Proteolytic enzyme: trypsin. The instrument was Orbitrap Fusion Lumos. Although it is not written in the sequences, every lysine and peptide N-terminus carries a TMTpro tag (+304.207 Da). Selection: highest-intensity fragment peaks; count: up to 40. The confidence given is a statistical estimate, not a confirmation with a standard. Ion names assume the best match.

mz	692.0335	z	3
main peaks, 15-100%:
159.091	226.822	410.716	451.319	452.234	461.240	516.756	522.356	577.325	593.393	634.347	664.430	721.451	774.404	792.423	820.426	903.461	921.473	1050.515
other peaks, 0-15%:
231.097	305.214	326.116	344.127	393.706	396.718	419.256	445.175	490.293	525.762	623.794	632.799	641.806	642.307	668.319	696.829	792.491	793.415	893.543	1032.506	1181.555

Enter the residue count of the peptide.
Number of residues: 15.

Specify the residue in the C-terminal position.
Lysine, i.e. K.

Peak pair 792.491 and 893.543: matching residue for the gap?
Delta = 101.052; match: threonine (T) (residue mass 101.048).

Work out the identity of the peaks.
451.319,y_1+ +K
522.356,y_2+ +A
593.393,y_3+ +A
664.430,y_4+ +A
721.451,y_5+ +G
792.491,y_6+ +A
893.543,y_7+ +T
419.256,b_1+ +N
490.293,b_2+ +A
577.325,b_3+ +S
634.347,b_4+ +G
820.426,b_5+ +W
921.473,b_6+ +T
1050.515,b_7+ +E
1181.555,b_8+ +M
903.461,b_6-H2O+
1032.506,b_7-H2O+
231.097,TE internal
159.091,immonium W
305.214,tag ion

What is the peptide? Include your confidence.
NASGWTEMTAGAAAK
Confidence: high, 99%
Alternative assignments: none found

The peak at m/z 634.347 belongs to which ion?
The signal at m/z 634.347 corresponds to b_4+, namely the first 4 residues (NASG), charge 1+.

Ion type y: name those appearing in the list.
y1, y2, y3, y4, y5, y6 and y7.